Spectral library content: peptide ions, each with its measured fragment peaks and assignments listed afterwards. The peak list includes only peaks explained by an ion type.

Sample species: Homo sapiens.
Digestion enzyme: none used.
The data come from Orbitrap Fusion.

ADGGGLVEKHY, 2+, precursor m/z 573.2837
319.141=100 <y2>
959.490=95 <y9>
675.347=77 <y5>
576.278=46 <y4>
187.072=35 <b2>
110.071=30 <immonium H>
447.234=27 <y3>
159.076=26 <a2>
845.451=21 <y7>
537.766=20 <y10++>
558.268=18 <y4-H2O>
788.428=18 <y6>
474.232=17 <b10-NH3++>
287.098=16 <int DGGG>
451.740=16 <y8++>
443.225=15 <y8-NH3++>
136.076=14 <immonium Y>
285.156=14 <int GGGL>
902.475=14 <y8>
1074.524=11 <y10>
340.124=9 <b5-H2O>
423.229=9 <y7++>
182.081=9 <y1>
358.136=8 <b5>
301.131=7 <y2-H2O>
Confidence: firm, 99%